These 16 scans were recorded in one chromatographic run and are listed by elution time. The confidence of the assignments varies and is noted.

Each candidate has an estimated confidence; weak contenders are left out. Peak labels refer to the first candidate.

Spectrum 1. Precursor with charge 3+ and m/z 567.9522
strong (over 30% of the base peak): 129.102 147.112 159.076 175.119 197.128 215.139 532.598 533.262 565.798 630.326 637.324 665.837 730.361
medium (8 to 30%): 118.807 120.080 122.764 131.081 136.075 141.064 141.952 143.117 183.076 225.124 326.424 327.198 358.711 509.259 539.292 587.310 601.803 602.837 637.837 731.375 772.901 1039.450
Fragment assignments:
| m/z | ion |
|---|---|
| 175.119 | y1 |
| 358.711 | y5++ |
| 509.259 | y7++ |
| 565.798 | y8++ |
| 630.326 | y9++ |
| 665.837 | y10++ |
| 730.361 | y11++ |
| 225.124 | b2-H2O |
| 215.139 | a2 |
Candidate: ELEAELE[+57.0215]DERKQR (confidence 40%) or ELEAELED[+57.0215]ERKQR (confidence 30%) or other (confidence 30%)

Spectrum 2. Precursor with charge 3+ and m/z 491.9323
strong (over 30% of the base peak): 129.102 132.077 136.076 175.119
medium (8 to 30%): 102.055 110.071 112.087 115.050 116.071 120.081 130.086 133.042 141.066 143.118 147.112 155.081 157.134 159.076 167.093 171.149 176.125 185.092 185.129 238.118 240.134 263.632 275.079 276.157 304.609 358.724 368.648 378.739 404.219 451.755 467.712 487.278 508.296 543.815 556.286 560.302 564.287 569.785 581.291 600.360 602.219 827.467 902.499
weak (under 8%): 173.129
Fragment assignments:
| m/z | ion |
|---|---|
| 147.112 | y1 |
| 358.724 | y5++ |
| 902.499 | y7 |
| 451.755 | y7++ |
| 508.296 | y8++ |
| 543.815 | y9++ |
| 600.360 | y10++ |
| 275.079 | b2 |
| 129.102 | y1-H2O |
| 130.086 | y1-NH3 |
| 112.087 | imm R-NH3 |
| 133.042 | imm C(cam) |
Candidate: NC[+57.0215]LALADD[+57.0215]RKLK (confidence 40%) or NC[+57.0215]LALADDRK[+57.0215]LK (confidence 25%) or other (confidence 35%)

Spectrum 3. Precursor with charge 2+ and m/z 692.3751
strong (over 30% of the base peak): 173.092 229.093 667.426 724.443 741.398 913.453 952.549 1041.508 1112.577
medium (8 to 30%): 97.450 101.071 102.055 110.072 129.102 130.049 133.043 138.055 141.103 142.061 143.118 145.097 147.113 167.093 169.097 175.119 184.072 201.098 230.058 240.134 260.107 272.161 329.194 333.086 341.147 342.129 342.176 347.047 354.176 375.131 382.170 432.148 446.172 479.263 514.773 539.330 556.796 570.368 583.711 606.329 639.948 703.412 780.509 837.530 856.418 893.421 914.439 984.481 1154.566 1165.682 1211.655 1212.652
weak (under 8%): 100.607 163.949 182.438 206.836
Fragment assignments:
| m/z | ion |
|---|---|
| 147.113 | y1 |
| 570.368 | y5 |
| 667.426 | y6 |
| 780.509 | y7 |
| 952.549 | y8 |
| 1112.577 | y9 |
| 556.796 | y9++ |
| 1211.655 | y10 |
| 606.329 | y10++ |
| 173.092 | b2 |
| 272.161 | b3 |
| 129.102 | y1-H2O |
| 893.421 | b8-H2O |
| 145.097 | a2 |
| 446.172 | internal-C[+57.0215]D[+57.0215]I |
| 133.043 | imm C(cam) |
| 1212.652 | y10 isotope |
Candidate: TAVC[+57.0215]D[+57.0215]IPPRGLK (confidence 70%) or other (confidence 30%)

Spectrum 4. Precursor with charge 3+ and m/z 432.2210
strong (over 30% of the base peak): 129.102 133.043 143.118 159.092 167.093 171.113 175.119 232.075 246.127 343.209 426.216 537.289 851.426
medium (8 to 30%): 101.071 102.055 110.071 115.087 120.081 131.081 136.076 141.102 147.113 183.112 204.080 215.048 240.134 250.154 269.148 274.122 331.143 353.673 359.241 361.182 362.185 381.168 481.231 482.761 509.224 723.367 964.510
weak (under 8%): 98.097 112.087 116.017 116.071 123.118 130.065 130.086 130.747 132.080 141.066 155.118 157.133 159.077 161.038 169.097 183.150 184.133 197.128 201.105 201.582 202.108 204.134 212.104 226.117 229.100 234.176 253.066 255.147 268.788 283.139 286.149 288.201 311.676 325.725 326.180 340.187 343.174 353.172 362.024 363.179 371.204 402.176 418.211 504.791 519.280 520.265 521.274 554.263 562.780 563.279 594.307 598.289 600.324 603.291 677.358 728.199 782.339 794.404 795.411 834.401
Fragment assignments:
| m/z | ion |
|---|---|
| 175.119 | y1 |
| 343.209 | y3 |
| 537.289 | y4 |
| 269.148 | y4++ |
| 723.367 | y5 |
| 362.185 | y5++ |
| 794.404 | y6 |
| 851.426 | y7 |
| 426.216 | y7++ |
| 964.510 | y8 |
| 482.761 | y8++ |
| 598.289 | y10++ |
| 171.113 | b2 |
| 331.143 | b3 |
| 326.180 | y3-NH3 |
| 519.280 | y4-H2O |
| 520.265 | y4-NH3 |
| 353.673 | y5-NH3++ |
| 834.401 | y7-NH3 |
| 554.263 | y9-NH3++ |
| 143.118 | a2 |
| 141.102 | internal-PA-CO |
| 169.097 | internal-PA |
| 204.080 | internal-AC[+57.0215]-CO |
| 232.075 | internal-AC[+57.0215] |
| 246.127 | internal-C[+57.0215]I-CO |
| 274.122 | internal-C[+57.0215]I |
| 353.172 | internal-WH[+57.0215]-CO |
| 363.179 | internal-H[+57.0215]PA |
| 381.168 | internal-WH[+57.0215] |
| 509.224 | internal-GAWH[+57.0215] |
| 110.071 | imm H |
| 112.087 | imm R-NH3 |
| 133.043 | imm C(cam) |
| 159.092 | imm W |
| 795.411 | y6 isotope |
Candidate: VAC[+57.0215]IGAWH[+57.0215]PAR (confidence 90%)
Modifications: carbamidomethylation on C3 and carbamidomethylation on H8

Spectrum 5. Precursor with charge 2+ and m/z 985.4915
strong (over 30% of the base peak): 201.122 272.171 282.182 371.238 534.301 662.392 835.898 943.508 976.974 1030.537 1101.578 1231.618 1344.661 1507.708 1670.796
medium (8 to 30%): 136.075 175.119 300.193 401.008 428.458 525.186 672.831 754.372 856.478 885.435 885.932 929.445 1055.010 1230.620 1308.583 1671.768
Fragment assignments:
| m/z | ion |
|---|---|
| 175.119 | y1 |
| 272.171 | y2 |
| 371.238 | y3 |
| 534.301 | y4 |
| 662.392 | y5 |
| 856.478 | y6 |
| 943.508 | y7 |
| 1030.537 | y8 |
| 1101.578 | y9 |
| 1230.620 | y10 |
| 1344.661 | y11 |
| 672.831 | y11++ |
| 1507.708 | y12 |
| 754.372 | y12++ |
| 1670.796 | y13 |
| 835.898 | y13++ |
| 885.435 | y14++ |
| 201.122 | b2 |
| 300.193 | b3 |
| 1308.583 | b11 |
| 282.182 | b3-H2O |
| 976.974 | precursor-NH3++ |
| 136.075 | imm Y |
| 885.932 | y14++ isotope |
| 1231.618 | y10 isotope |
Candidate: ISVYYNEASSH[+57.0215]KYVPR (confidence 85%) or other (confidence 15%)
Modifications: carbamidomethylation on H11

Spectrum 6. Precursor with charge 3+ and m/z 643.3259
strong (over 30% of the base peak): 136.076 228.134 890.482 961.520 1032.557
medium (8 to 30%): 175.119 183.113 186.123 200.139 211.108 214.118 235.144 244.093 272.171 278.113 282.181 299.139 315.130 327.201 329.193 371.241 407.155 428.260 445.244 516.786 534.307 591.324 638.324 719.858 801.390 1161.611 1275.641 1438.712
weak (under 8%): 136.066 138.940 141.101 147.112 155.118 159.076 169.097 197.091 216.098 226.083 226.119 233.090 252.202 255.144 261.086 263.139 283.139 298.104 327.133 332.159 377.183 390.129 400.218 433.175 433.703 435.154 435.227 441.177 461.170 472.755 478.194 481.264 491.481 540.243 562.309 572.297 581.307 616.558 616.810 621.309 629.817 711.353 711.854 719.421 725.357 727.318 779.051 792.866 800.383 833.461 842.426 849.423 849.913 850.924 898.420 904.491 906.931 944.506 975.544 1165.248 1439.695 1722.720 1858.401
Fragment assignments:
| m/z | ion |
|---|---|
| 175.119 | y1 |
| 272.171 | y2 |
| 371.241 | y3 |
| 186.123 | y3++ |
| 534.307 | y4 |
| 719.421 | y5 |
| 833.461 | y6 |
| 890.482 | y7 |
| 961.520 | y8 |
| 481.264 | y8++ |
| 1032.557 | y9 |
| 516.786 | y9++ |
| 1161.611 | y10 |
| 581.307 | y10++ |
| 1275.641 | y11 |
| 638.324 | y11++ |
| 1438.712 | y12 |
| 719.858 | y12++ |
| 801.390 | y13++ |
| 850.924 | y14++ |
| 228.134 | b2 |
| 327.201 | b3 |
| 255.144 | y2-NH3 |
| 944.506 | y8-NH3 |
| 472.755 | y8-NH3++ |
| 572.297 | y10-H2O++ |
| 629.817 | y11-NH3++ |
| 792.866 | y13-NH3++ |
| 211.108 | b2-NH3 |
| 200.139 | a2 |
| 214.118 | internal-NV |
| 216.098 | internal-NE-CO |
| 226.083 | internal-NE-H2O |
| 235.144 | internal-VY-CO |
| 244.093 | internal-NE |
| 263.139 | internal-VY |
| 278.113 | internal-YN |
| 299.139 | internal-YY-CO |
| 315.130 | internal-NEA |
| 327.133 | internal-YY |
| 377.183 | internal-NVY |
| 407.155 | internal-YNE |
| 441.177 | internal-YYN |
| 478.194 | internal-YNEA |
| 540.243 | internal-NVYY |
| 136.076 | imm Y |
Candidate: INVYYNEAAGNK[+57.0215]YVPR (confidence 70%) or other (confidence 30%)

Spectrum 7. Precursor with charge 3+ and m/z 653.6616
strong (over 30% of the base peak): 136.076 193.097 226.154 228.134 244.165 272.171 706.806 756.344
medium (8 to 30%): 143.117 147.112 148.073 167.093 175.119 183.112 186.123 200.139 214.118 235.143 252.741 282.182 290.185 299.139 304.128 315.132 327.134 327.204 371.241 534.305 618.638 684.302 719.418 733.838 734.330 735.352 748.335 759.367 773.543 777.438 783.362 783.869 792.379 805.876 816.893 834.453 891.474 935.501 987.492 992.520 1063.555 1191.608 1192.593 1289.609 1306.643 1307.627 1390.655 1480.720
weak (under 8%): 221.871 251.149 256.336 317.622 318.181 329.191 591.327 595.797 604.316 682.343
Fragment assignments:
| m/z | ion |
|---|---|
| 175.119 | y1 |
| 272.171 | y2 |
| 371.241 | y3 |
| 186.123 | y3++ |
| 534.305 | y4 |
| 834.453 | y6 |
| 891.474 | y7 |
| 992.520 | y8 |
| 1063.555 | y9 |
| 1192.593 | y10 |
| 1306.643 | y11 |
| 735.352 | y12++ |
| 816.893 | y13++ |
| 228.134 | b2 |
| 327.204 | b3 |
| 1289.609 | y11-NH3 |
| 200.139 | a2 |
| 315.132 | internal-NEA |
| 136.076 | imm Y |
Candidate: INVYYNEATGNK[+58.0055]YVPR (confidence 75%) or other (confidence 25%)

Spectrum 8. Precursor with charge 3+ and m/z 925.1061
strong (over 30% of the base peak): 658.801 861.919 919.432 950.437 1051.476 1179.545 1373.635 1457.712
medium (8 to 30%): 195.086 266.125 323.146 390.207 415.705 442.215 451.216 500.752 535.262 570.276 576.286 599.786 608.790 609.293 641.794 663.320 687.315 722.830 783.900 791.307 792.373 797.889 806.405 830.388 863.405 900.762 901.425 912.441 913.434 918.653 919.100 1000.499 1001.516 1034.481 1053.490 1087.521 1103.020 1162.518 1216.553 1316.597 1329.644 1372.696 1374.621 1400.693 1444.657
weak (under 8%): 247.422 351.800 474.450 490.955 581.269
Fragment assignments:
| m/z | ion |
|---|---|
| 390.207 | y4 |
| 576.286 | y5 |
| 663.320 | y6 |
| 792.373 | y7 |
| 863.405 | y8 |
| 950.437 | y9 |
| 1051.476 | y10 |
| 1179.545 | y11 |
| 1316.597 | y12 |
| 658.801 | y12++ |
| 1373.635 | y13 |
| 687.315 | y13++ |
| 1444.657 | y14 |
| 722.830 | y14++ |
| 442.215 | b3 |
| 570.276 | b4 |
| 830.388 | b6 |
| 415.705 | b6++ |
| 901.425 | b7 |
| 451.216 | b7++ |
| 1000.499 | b8 |
| 500.752 | b8++ |
| 1087.521 | b9 |
| 1216.553 | b10 |
| 608.790 | b10++ |
| 1329.644 | b11 |
| 1400.693 | b12 |
| 1457.712 | b13 |
| 797.889 | b14++ |
| 861.919 | b15++ |
| 912.441 | b16++ |
| 1162.518 | y11-NH3 |
| 581.269 | y11-H2O++ |
| 535.262 | b9-H2O++ |
| 599.786 | b10-H2O++ |
| 1372.696 | a12 |
| 919.100 | precursor-H2O+++ |
| 919.432 | precursor-NH3+++ |
| 195.086 | internal-GH |
| 266.125 | internal-HQ |
| 323.146 | internal-GHQ |
| 609.293 | b10++ isotope |
Candidate: [+57.0215]-NNRQPYAVSELAGHQTSAESWGTGR (confidence 70%) or other (confidence 30%)

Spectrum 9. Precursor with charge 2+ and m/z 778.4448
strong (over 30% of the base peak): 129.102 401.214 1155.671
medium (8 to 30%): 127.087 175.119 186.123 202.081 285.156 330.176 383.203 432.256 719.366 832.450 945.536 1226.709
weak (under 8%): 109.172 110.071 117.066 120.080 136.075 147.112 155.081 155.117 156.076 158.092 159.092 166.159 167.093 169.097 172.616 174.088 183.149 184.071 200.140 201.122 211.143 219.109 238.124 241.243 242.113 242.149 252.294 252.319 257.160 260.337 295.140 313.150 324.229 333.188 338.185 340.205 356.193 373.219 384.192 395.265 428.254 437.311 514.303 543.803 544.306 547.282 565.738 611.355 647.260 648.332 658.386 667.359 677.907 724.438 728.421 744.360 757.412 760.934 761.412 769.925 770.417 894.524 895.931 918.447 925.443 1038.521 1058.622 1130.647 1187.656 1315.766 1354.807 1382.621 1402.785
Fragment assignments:
| m/z | ion |
|---|---|
| 175.119 | y1 |
| 333.188 | y3 |
| 432.256 | y4 |
| 547.282 | y5 |
| 648.332 | y6 |
| 719.366 | y7 |
| 832.450 | y8 |
| 945.536 | y9 |
| 1058.622 | y10 |
| 1155.671 | y11 |
| 1226.709 | y12 |
| 1354.807 | y13 |
| 677.907 | y13++ |
| 202.081 | b2 |
| 330.176 | b3 |
| 401.214 | b4 |
| 611.355 | b6 |
| 724.438 | b7 |
| 158.092 | y1-NH3 |
| 184.071 | b2-H2O |
| 313.150 | b3-NH3 |
| 383.203 | b4-H2O |
| 384.192 | b4-NH3 |
| 117.066 | a1 |
| 174.088 | a2 |
| 373.219 | a4 |
| 769.925 | precursor-NH3++ |
| 169.097 | internal-AP |
| 183.149 | internal-PI-CO |
| 186.123 | internal-GK |
| 200.140 | internal-KA |
| 211.143 | internal-PI |
| 257.160 | internal-GKA |
| 324.229 | internal-PIL |
| 395.265 | internal-APIL |
| 437.311 | internal-PILI |
Candidate: [+57.0215]-SGKAPILIATDVASR (confidence 75%) or other (confidence 25%)

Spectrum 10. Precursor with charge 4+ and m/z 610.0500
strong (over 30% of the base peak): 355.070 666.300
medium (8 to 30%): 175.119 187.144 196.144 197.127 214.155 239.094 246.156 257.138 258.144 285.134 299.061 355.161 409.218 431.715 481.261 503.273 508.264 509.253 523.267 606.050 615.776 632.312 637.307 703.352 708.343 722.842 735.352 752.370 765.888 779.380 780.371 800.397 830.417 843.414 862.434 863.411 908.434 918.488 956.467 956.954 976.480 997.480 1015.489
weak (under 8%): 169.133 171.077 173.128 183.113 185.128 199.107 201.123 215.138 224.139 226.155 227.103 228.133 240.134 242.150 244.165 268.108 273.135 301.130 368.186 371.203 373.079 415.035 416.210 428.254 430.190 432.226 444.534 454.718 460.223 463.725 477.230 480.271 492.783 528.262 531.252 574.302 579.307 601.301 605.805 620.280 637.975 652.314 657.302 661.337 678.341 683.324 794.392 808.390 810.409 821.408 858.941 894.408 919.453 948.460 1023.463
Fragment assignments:
| m/z | ion |
|---|---|
| 175.119 | y1 |
| 246.156 | y2 |
| 409.218 | y3 |
| 523.267 | y4 |
| 637.307 | y5 |
| 708.343 | y6 |
| 779.380 | y7 |
| 894.408 | y8 |
| 615.776 | y11++ |
| 666.300 | y12++ |
| 444.534 | y12+++ |
| 722.842 | y13++ |
| 843.414 | y15++ |
| 956.467 | y17++ |
| 637.975 | y17+++ |
| 242.150 | b2 |
| 752.370 | b6 |
| 620.280 | y5-NH3 |
| 657.302 | y12-H2O++ |
| 224.139 | b2-H2O |
| 371.203 | b3-H2O |
| 508.264 | b4-H2O |
| 509.253 | b4-NH3 |
| 735.352 | b6-NH3 |
| 863.411 | b7-NH3 |
| 431.715 | b7-H2O++ |
| 976.480 | b8-NH3 |
| 821.408 | b14-NH3++ |
| 214.155 | a2 |
| 355.161 | internal-PEQ |
Candidate: QLFHPEQLITGKEDAANNYAR with a sodium ion in place of a proton (+21.982 Da) (unlocalised) (confidence 90%)

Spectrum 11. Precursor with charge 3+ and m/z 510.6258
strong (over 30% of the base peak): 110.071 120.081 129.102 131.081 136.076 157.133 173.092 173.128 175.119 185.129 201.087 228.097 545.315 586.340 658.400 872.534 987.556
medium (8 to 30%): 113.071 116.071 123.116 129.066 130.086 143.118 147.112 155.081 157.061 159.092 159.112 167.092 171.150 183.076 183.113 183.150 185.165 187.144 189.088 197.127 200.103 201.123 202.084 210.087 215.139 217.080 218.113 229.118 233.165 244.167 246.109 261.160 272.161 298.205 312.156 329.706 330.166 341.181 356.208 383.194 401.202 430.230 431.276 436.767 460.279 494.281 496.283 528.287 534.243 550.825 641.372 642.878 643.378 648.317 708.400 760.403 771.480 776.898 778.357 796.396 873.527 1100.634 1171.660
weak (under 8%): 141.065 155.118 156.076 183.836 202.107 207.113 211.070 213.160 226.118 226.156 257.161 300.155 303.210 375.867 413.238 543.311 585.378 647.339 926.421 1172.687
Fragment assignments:
| m/z | ion |
|---|---|
| 175.119 | y1 |
| 303.210 | y2 |
| 431.276 | y3 |
| 545.315 | y4 |
| 658.400 | y5 |
| 329.706 | y5++ |
| 771.480 | y6 |
| 872.534 | y7 |
| 436.767 | y7++ |
| 987.556 | y8 |
| 494.281 | y8++ |
| 1100.634 | y9 |
| 550.825 | y9++ |
| 1171.660 | y10 |
| 586.340 | y10++ |
| 642.878 | y11++ |
| 246.109 | b2 |
| 430.230 | b4 |
| 543.311 | b5 |
| 528.287 | y4-NH3 |
| 641.372 | y5-NH3 |
| 228.097 | b2-H2O |
| 341.181 | b3-H2O |
| 131.081 | a1 |
| 218.113 | a2 |
| 272.161 | internal-SIA |
| 300.155 | internal-AID |
| 312.156 | internal-IDT-H2O |
| 330.166 | internal-IDT |
| 401.202 | internal-AIDT |
| 413.238 | internal-IAID |
Candidate: [+57.0215]-TSIAIDTIINQKR (confidence 70%) or other (confidence 30%)

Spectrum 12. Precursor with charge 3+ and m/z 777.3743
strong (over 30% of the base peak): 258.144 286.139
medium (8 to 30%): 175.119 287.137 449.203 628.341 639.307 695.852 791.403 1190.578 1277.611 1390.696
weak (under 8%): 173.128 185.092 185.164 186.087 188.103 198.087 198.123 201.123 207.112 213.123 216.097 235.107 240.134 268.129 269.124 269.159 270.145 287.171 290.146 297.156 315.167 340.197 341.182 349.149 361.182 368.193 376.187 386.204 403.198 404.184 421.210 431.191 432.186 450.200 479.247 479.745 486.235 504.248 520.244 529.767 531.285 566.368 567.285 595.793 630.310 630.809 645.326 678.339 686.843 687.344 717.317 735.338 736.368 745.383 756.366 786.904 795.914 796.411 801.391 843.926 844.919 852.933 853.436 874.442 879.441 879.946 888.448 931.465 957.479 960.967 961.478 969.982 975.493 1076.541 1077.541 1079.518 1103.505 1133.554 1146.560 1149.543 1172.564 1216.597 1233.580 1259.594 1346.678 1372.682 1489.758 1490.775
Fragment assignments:
| m/z | ion |
|---|---|
| 175.119 | y1 |
| 290.146 | y2 |
| 361.182 | y3 |
| 1079.518 | y20++ |
| 286.139 | b2 |
| 449.203 | b3 |
| 520.244 | b4 |
| 735.338 | b6 |
| 268.129 | b2-H2O |
| 431.191 | b3-H2O |
| 717.317 | b6-H2O |
| 258.144 | a2 |
| 421.210 | a3 |
| 198.087 | internal-GGT-H2O |
| 216.097 | internal-GGT |
| 269.124 | internal-ANT-H2O |
| 287.137 | internal-ANT |
| 297.156 | internal-NTV-H2O |
| 315.167 | internal-NTV |
| 349.149 | internal-YAN |
| 386.204 | internal-ANTV |
| 450.200 | internal-YANT |
Candidate: [+57.0215]-DLYANTVLSGGTTMYPDIADR (confidence 35%) or other (confidence 65%)

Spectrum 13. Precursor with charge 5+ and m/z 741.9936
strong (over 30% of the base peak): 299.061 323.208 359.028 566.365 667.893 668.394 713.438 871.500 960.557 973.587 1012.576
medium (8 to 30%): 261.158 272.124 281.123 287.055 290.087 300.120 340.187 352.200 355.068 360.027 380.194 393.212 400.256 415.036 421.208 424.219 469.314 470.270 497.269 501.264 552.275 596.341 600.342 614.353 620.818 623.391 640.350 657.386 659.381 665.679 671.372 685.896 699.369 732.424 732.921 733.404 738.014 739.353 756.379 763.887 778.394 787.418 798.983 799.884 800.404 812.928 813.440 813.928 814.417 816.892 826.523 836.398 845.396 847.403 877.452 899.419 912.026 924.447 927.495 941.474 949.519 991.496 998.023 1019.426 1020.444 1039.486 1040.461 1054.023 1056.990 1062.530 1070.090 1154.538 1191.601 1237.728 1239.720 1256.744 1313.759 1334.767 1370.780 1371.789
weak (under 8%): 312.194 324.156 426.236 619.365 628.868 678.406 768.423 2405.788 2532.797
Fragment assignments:
| m/z | ion |
|---|---|
| 469.314 | y4 |
| 566.365 | y5 |
| 713.438 | y6 |
| 826.523 | y7 |
| 973.587 | y8 |
| 1256.744 | y11 |
| 628.868 | y11++ |
| 1313.759 | y12 |
| 657.386 | y12++ |
| 1370.780 | y13 |
| 685.896 | y13++ |
| 798.983 | y15++ |
| 912.026 | y17++ |
| 960.557 | y18++ |
| 272.124 | b2 |
| 501.264 | b4 |
| 600.342 | b5 |
| 671.372 | b6 |
| 768.423 | b7 |
| 845.396 | b15++ |
| 1239.720 | y11-NH3 |
| 756.379 | b14-H2O++ |
| 836.398 | b15-H2O++ |
| 323.208 | internal-PPK |
| 324.156 | internal-PPE |
| 340.187 | internal-PEL |
| 400.256 | internal-KTVA |
| 421.208 | internal-PPPE |
| 1371.789 | y13 isotope |
Candidate: [+57.0215]-VDKTVAPSTC[+57.0215]SKPTC[+57.0215]PPPELLGGPSVFIFPPKPK (confidence 40%) or VD[+57.0215]KTVAPSTC[+57.0215]SKPTC[+57.0215]PPPELLGGPSVFIFPPKPK (confidence 25%) or other (confidence 35%)

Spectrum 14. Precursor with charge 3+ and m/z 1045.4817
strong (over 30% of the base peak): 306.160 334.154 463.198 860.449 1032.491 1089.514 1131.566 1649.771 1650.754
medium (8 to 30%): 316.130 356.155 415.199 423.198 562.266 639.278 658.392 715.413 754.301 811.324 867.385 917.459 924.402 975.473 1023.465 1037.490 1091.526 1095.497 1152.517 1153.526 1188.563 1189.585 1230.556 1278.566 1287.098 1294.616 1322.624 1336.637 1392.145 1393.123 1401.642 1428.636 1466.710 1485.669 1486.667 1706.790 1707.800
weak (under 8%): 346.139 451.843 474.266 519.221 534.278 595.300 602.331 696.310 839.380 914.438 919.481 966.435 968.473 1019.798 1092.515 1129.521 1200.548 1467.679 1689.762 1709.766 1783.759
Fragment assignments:
| m/z | ion |
|---|---|
| 658.392 | y5 |
| 860.449 | y7 |
| 975.473 | y8 |
| 1032.491 | y9 |
| 1131.566 | y10 |
| 1294.616 | y11 |
| 1649.771 | y15 |
| 1129.521 | y20++ |
| 1230.556 | y22++ |
| 1287.098 | y23++ |
| 1336.637 | y24++ |
| 334.154 | b2 |
| 463.198 | b3 |
| 562.266 | b4 |
| 1200.548 | b9 |
| 1485.669 | b12 |
| 1278.566 | y23-NH3++ |
| 1392.145 | y25-H2O++ |
| 1467.679 | b12-H2O |
| 306.160 | a2 |
| 316.130 | internal-WE |
| 356.155 | internal-PSGN |
| 415.199 | internal-WEV |
| 519.221 | internal-PSGNY |
| 1486.667 | b12 isotope |
Candidate: FWEVISDEH[+57.0215]GIDPSGNYVGDSDLQLER (confidence 30%) or FWEVISDE[+57.0215]HGIDPSGNYVGDSDLQLER (confidence 20%) or FWEVISDEHGID[+57.0215]PSGNYVGDSDLQLER (confidence 15%) or other (confidence 35%)

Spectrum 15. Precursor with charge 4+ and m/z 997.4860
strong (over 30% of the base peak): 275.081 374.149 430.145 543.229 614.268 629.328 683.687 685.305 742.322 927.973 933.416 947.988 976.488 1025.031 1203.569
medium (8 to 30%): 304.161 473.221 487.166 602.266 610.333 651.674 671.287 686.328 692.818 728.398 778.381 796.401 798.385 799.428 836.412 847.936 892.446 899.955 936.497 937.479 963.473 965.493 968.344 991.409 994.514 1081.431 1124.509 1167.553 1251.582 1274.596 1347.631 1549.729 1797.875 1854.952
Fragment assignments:
| m/z | ion |
|---|---|
| 304.161 | y2 |
| 629.328 | y5 |
| 728.398 | y6 |
| 799.428 | y7 |
| 936.497 | y8 |
| 1854.952 | y15 |
| 927.973 | y15++ |
| 976.488 | y16++ |
| 1025.031 | y17++ |
| 683.687 | y17+++ |
| 275.081 | b2 |
| 374.149 | b3 |
| 473.221 | b4 |
| 602.266 | b5 |
Candidate: NC[+57.0215]VVELNFGQKEEPFFPPPE[+57.0215]EFVFIHAVPVEER (confidence 20%) or NC[+57.0215]VVELNFGQKEEPFFPPPEE[+57.0215]FVFIHAVPVEER (confidence 20%) or other (confidence 60%)

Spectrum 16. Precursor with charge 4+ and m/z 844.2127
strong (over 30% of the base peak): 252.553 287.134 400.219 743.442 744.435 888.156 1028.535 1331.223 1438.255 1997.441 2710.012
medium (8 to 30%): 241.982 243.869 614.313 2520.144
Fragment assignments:
| m/z | ion |
|---|---|
| 743.442 | y8 |
| 1331.223 | y27++ |
| 1438.255 | y29++ |
| 287.134 | b3 |
| 400.219 | b4 |
| 614.313 | b6 |
Candidate: [+57.0215]-TGAIVDVPVGEELLGRVVDALGNAIDGKGPIGSK (confidence 40%) or other (confidence 60%)

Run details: Sample origin: Mus musculus. The study identifies proteins that interact with the m6A reader Ythdf2 in newborn (P0) mouse forebrain, and asks how m6A loss changes these interactions. Forebrain lysates from Mettl14 Nestin-Cre conditional knockout and wild-type mice were immunoprecipitated with an anti-Ythdf2 antibody or with control IgG, and the bound proteins were analysed by LC-MS/MS. Experimental condition: strain: C57BL/6; material: forebrain; time: postnatal day 0; genotype: Mettl14 conditional knockout (Nestin-Cre); treatment: Ythdf2 antibody pull-down; extract: co-immunoprecipitation, in-gel digest. The peptides result from digestion with trypsin. For these measurements the instrument was Q Exactive Plus and fragmentation was done by HCD.